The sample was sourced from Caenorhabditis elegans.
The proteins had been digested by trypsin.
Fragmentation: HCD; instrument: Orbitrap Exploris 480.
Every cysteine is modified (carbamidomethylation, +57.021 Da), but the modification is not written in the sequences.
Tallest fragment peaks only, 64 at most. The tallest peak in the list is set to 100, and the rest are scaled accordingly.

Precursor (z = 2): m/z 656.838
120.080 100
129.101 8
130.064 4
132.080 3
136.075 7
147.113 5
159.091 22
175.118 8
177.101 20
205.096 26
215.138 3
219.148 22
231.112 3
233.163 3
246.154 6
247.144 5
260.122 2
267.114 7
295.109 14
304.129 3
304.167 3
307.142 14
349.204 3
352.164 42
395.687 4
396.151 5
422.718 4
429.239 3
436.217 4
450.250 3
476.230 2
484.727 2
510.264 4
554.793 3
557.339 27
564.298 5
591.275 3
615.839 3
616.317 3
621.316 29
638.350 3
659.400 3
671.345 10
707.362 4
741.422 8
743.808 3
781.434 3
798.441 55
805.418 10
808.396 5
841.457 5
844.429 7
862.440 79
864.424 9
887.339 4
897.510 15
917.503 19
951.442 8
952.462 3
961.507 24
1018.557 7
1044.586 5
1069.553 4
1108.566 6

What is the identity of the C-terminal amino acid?
Arginine (R).

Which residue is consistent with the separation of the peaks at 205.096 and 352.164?
The gap comes to 147.068. The residue that fits is phenylalanine (F), residue mass 147.068.

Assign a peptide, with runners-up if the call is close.
GFFVGM(ox)TPTLAR
Confidence: 0.99
Close rivals: none found

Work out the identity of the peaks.
y(1)+ at 175.118; y(2)+ at 246.154; y(5)+ at 557.339; y(7)+ at 805.418; y(8)+ at 862.440; y(9)+ at 961.507; y(10)+ at 1108.566; y(10)++ at 554.793; b(2)+ at 205.096; b(3)+ at 352.164; y(7)-CH4SO+ at 741.422; y(8)-CH4SO+ at 798.441; y(8)-H2O+ at 844.429; y(8)-H2O++ at 422.718; y(9)-CH4SO+ at 897.510; a(2)+ at 177.101; int. TL at 215.138; int. FV-CO at 219.148; int. FV at 247.144; int. VGM(ox) at 304.129; immonium F at 120.080

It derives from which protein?
Mitochondrial ornithine transporter 1 (CELE_T10F2.2, Q10050), residues 174 to 185.